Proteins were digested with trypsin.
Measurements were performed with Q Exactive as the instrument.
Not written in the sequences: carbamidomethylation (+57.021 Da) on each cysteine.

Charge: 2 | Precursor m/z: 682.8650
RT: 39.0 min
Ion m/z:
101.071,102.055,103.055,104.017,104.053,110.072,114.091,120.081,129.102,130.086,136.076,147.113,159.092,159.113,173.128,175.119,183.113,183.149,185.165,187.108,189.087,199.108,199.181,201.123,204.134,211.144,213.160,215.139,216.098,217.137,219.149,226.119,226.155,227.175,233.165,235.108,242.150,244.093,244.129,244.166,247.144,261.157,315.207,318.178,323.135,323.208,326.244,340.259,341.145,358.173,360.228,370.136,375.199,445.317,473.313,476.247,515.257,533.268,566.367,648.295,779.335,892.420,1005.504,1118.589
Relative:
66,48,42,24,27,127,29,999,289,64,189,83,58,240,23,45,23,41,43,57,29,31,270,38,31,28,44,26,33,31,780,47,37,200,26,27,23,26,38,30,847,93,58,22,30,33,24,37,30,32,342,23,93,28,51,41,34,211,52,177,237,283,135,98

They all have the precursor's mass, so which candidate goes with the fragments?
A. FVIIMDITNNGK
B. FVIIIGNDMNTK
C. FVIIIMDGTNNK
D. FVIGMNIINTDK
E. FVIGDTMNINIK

C, that is, FVIIIMDGTNNK. Matched b and y ions: 10 for A, 8 for B, 13 for C, 5 for D and 5 for E.

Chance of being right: 99%
Interpreted peaks: 120.081 -> Imm-F, 247.144 -> b2, 219.149 -> a2, 360.228 -> b3, 129.102 -> y1-H2O, 892.420 -> y8, 199.181 -> int II-CO, 779.335 -> y7, 533.268 -> y5, 227.175 -> int II, 648.295 -> y6, 1005.504 -> y9, 1118.589 -> y10, 375.199 -> y3, 261.157 -> y2, 147.113 -> y1, 130.086 -> y1-NH3, 473.313 -> b4, 213.160 -> int VI, 185.165 -> int VI-CO, 476.247 -> y4, 244.129 -> y2-NH3, 340.259 -> int III, 515.257 -> y5-H2O, 216.098 -> int TN, 358.173 -> y3-NH3, 445.317 -> a4, 104.053 -> Imm-M, 326.244 -> int VII